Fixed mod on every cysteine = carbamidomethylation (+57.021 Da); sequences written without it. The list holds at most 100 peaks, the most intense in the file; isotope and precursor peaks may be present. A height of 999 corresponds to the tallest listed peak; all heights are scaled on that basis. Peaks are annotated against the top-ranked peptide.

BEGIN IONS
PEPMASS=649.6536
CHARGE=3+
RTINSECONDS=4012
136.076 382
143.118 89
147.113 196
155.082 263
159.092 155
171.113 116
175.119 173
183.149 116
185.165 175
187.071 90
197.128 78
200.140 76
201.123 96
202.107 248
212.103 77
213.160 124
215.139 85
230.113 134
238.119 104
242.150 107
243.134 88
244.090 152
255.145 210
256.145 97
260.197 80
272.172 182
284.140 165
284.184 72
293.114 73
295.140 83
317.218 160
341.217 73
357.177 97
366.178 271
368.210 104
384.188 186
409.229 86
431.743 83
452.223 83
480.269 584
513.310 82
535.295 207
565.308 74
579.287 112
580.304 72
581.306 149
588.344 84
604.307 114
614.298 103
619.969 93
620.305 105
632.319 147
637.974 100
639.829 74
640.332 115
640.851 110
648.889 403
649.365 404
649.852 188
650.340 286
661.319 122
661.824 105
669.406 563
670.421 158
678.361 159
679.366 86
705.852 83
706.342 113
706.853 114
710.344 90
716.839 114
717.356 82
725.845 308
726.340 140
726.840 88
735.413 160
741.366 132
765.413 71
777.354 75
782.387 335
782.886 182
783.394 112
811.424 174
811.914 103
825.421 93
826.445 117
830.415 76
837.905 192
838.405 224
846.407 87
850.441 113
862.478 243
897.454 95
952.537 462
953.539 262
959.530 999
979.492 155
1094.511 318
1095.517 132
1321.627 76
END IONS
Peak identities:
- 147.113: y1
- 260.197: y2
- 317.218: y3
- 588.344: y5
- 735.413: y6
- 368.210: y6²⁺
- 850.441: y7
- 979.492: y8
- 1094.511: y9
- 604.307: y10²⁺
- 1321.627: y11
- 661.319: y11²⁺
- 725.845: y12²⁺
- 782.387: y13²⁺
- 846.407: y14²⁺
- 155.082: b2
- 384.188: b4
- 716.839: y12-H2O²⁺
- 837.905: y14-NH3²⁺
- 238.119: b3-H2O
- 366.178: b4-H2O
- 357.177: int IEN
- 661.824: y11²⁺ isotope
- 726.340: y12²⁺ isotope
- 726.840: y12²⁺ 2nd isotope
- 782.886: y13²⁺ isotope
- 783.394: y13²⁺ 2nd isotope
- 838.405: y14-NH3²⁺ isotope
- 1095.517: y9 isotope
ID: (+26)-AGTQIENIDEDFRDGLK [probable]
Bond coverage: 14 of 16
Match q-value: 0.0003
Protein: Alpha-actinin-4 (Actn4, P57780)
Position in protein: 68-84
Measured neutral mass: 1945.939 Da
Order not fixed by the main ion series: A1-G2, R13-D14

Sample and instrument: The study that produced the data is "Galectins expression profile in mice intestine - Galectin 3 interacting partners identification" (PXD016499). Derived from Mus musculus. Jejunum enterocyte lysates (Triton X-100/NP40); lactose-agarose pull-down with on-bead trypsin/LysC digestion, or Gal3-His Ni-NTA pull-down, SDS-PAGE band, in-gel digestion, StageTip desalting; nanoLC-MS/MS on Q Exactive HF-X or Orbitrap Fusion. Experimental condition: strain: C57BL/6; material: jejunum enterocytes. Digest: trypsin. Fragmentation was done with HCD.